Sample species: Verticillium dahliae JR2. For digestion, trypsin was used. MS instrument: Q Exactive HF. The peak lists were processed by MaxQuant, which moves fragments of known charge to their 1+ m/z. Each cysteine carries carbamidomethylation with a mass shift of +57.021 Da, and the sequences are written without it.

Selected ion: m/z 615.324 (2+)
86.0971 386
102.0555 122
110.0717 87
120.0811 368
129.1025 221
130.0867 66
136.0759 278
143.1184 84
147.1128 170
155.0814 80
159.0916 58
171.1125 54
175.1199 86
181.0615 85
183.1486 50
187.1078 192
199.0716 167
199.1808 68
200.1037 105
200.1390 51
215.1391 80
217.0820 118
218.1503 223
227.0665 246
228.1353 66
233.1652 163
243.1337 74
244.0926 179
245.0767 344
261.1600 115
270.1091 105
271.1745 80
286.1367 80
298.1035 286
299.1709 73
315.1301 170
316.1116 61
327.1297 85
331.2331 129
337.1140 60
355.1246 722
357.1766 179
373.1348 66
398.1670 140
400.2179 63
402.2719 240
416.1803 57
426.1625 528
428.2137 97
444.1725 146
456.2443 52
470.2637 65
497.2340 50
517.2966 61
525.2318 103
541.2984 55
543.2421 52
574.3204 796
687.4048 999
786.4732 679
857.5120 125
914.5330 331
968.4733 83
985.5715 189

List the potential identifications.
1. EDAGAVLGDALAK | very strong

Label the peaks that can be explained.
86.0971 is imm(L/I) | 102.0555 is a1 | 129.1025 is y1-H2O | 130.0867 is y1-NH3 | 143.1184 is int AV-CO | 147.1128 is y1 | 171.1125 is int AV | 200.1037 is int AGA | 200.1390 is y2-H2O | 217.0820 is a2 | 218.1503 is y2 | 227.0665 is b2-H2O | 228.1353 is int GAV | 244.0926 is int DAG | 245.0767 is b2 | 298.1035 is b3-H2O | 299.1709 is int AGAV | 315.1301 is int DAGA | 316.1116 is b3 | 331.2331 is y3 | 355.1246 is b4-H2O | 357.1766 is int LGDA | 373.1348 is b4 | 402.2719 is y4 | 416.1803 is a5 | 426.1625 is b5-H2O | 444.1725 is b5 | 517.2966 is y5 | 525.2318 is b6-H2O | 543.2421 is b6 | 574.3204 is y6 | 687.4048 is y7 | 786.4732 is y8 | 857.5120 is y9 | 914.5330 is y10 | 985.5715 is y11

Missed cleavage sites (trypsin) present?
None.

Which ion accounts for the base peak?
m/z 687.4048: y7, the last 7 residues (LGDALAK), charge 1+.